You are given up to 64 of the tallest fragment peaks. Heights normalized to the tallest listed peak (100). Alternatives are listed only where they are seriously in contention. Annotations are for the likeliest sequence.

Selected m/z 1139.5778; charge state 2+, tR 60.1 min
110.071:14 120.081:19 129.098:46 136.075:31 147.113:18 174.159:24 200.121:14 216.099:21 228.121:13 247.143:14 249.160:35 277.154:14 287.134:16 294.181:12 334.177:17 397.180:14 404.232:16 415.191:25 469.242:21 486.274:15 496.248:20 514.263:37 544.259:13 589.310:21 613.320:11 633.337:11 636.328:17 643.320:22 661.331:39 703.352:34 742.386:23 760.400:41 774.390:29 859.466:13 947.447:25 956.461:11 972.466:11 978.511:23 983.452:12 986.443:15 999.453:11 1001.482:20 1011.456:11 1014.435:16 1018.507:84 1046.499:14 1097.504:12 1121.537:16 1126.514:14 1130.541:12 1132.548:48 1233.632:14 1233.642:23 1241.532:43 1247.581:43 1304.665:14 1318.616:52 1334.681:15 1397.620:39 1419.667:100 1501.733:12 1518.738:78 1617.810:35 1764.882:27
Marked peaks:
| m/z | ion |
|---|---|
| 147.113 | y1 |
| 404.232 | y3 |
| 589.310 | y5 |
| 703.352 | y6 |
| 774.390 | y7 |
| 1018.507 | y9 |
| 1132.548 | y10 |
| 1247.581 | y11 |
| 1318.616 | y12 |
| 1419.667 | y13 |
| 1518.738 | y14 |
| 1617.810 | y15 |
| 1764.882 | y16 |
| 287.134 | b4 |
| 415.191 | b5 |
| 514.263 | b6 |
| 661.331 | b7 |
| 760.400 | b8 |
| 859.466 | b9 |
| 1001.482 | y9-17 |
| 397.180 | b5-18 |
| 496.248 | b6-18 |
| 643.320 | b7-18 |
| 742.386 | b8-18 |
| 633.337 | a7 |
| 216.099 | SQ internal |
| 247.143 | VF internal |
| 120.081 | Imm-F |
Sequence: AGASQVFVVTADNPFANNAWAK
Match probability: 90%
Lower-ranked matches: nothing close
PTMs: none | Calculated mass: 2277.1178 Da | Error: +10.2 ppm | Backbone bonds with an ion: 15 of 21

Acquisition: Proteolysis: trypsin.